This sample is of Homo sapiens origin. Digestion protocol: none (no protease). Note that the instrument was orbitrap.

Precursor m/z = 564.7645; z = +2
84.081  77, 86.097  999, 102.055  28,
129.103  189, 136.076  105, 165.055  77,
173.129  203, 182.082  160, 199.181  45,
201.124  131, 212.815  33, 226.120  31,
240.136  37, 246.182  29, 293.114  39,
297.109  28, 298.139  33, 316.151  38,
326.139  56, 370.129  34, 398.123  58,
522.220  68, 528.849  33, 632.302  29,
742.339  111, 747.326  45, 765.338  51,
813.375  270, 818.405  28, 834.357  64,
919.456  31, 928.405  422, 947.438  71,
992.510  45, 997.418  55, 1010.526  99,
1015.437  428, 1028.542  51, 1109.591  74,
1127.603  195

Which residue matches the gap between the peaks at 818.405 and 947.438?
gap=129.033; residue=glutamate (E); residue mass=129.043

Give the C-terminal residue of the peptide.
Y, tyrosine.

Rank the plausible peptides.
- ISDASRTSEY, probability 99%

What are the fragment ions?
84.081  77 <?>, 86.097  999 <imm. L/I>, 102.055  28 <imm. E>,
129.103  189 <?>, 136.076  105 <imm. Y>, 165.055  77 <?>,
173.129  203 <a2>, 182.082  160 <y1>, 199.181  45 <?>,
201.124  131 <b2>, 212.815  33 <?>, 226.120  31 <?>,
240.136  37 <?>, 246.182  29 <?>, 293.114  39 <y2-H2O>,
297.109  28 <?>, 298.139  33 <b3-H2O>, 316.151  38 <b3>,
326.139  56 <?>, 370.129  34 <?>, 398.123  58 <?>,
522.220  68 <?>, 528.849  33 <?>, 632.302  29 <?>,
742.339  111 <y6>, 747.326  45 <?>, 765.338  51 <?>,
813.375  270 <y7>, 818.405  28 <b8>, 834.357  64 <?>,
919.456  31 <a9>, 928.405  422 <y8>, 947.438  71 <b9>,
992.510  45 <?>, 997.418  55 <y9-H2O>, 1010.526  99 <?>,
1015.437  428 <y9>, 1028.542  51 <?>, 1109.591  74 <?>,
1127.603  195 <?>

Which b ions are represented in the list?
b2, b3, b8 and b9.

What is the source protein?
Sickle tail protein homolog (KIAA1217, Q5T5P2), residues 1226 to 1235.

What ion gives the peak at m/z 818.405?
The peak at m/z 818.405 comes from b8, that is, the first 8 residues (ISDASRTS), charge 1+.

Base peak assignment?
The m/z 86.097 peak is imm. L/I, meaning the immonium ion of leucine or isoleucine.